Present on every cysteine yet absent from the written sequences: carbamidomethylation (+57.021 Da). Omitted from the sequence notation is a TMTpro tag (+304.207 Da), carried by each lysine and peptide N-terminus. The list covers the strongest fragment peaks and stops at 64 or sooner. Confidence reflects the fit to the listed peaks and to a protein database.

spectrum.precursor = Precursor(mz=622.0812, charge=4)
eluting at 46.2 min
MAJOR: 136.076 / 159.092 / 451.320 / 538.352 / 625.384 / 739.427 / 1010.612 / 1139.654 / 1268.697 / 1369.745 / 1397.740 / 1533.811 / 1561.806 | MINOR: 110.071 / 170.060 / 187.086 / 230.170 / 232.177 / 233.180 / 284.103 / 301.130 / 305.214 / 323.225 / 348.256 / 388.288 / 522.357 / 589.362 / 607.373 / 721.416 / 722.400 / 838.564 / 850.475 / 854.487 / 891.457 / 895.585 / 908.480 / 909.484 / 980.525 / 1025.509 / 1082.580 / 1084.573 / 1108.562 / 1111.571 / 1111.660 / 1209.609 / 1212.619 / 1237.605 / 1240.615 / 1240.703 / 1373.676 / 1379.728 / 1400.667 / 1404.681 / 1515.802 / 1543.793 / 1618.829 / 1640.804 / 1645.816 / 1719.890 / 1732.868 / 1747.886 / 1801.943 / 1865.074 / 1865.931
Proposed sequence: TKGDEEEYWNSSK
Match probability: 99%
Other possibilities: none found
PTMs: only the fixed ones; Theoretical neutral mass: 2484.2954 Da; Precursor mass error: +0.1 ppm; Bonds covered: 10 of 12; Protein: Spermatogenesis-defective protein 39 homolog (Vipas39, Q5PQN6); Protein positions: 4-16; Taxon: Rattus norvegicus; Precursor neutral mass: 2484.296 Da
Peaks accounted for: 451.32 [y1 +K], 538.35 [y2 +S], 625.38 [y3 +S], 739.43 [y4 +N], 838.56 [b2 +TK], 895.59 [b3 +G], 1010.61 [b4 +D], 1139.65 [b5 +E], 1268.70 [b6 +E], 1397.74 [b7 +E], 607.37 [y3-H2O], 721.42 [y4-H2O], 722.40 [y4-NH3], 908.48 [y5-NH3], 1379.73 [b7-H2O], 1111.66 [a5], 1240.70 [a6], 1369.75 [a7], 301.13 [internal WN], 136.08 [immonium Y], 159.09 [immonium W], 305.21 [cleaved tag]

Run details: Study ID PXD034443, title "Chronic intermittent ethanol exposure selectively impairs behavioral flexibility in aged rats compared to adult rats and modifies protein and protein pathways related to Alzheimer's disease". Biological source: Rattus norvegicus. enzyme=trypsin. Acquired on Q Exactive HF.